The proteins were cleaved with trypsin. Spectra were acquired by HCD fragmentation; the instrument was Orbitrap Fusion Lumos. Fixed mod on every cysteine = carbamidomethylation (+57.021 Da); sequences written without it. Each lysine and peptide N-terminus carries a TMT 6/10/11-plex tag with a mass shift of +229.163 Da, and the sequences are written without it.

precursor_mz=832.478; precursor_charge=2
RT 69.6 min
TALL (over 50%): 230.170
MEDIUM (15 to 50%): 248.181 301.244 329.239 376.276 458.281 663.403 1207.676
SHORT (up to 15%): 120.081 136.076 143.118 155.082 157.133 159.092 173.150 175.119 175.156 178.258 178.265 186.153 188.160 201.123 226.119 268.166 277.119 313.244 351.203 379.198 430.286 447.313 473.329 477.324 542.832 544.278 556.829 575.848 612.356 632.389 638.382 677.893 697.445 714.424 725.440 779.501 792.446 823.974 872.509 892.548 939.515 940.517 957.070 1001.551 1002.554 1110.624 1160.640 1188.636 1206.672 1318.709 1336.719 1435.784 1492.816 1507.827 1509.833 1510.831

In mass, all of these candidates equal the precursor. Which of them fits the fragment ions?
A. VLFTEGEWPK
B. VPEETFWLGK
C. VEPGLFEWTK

It is C, VEPGLFEWTK.

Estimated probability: 99%
Fragment assignments: 120.081 (immonium F); 159.092 (immonium W); 230.170 (whole tag); 268.166 (internal PGL); 301.244 (a(1)); 329.239 (b(1)); 376.276 (y(1)); 430.286 (a(2)); 458.281 (b(2)); 477.324 (y(2)); 544.278 (internal PGLFE); 612.356 (b(4)); 663.403 (y(3)); 697.445 (a(5)); 725.440 (b(5)); 792.446 (y(4)); 872.509 (b(6)); 939.515 (y(5)); 1001.551 (b(7)); 1206.672 (y(8))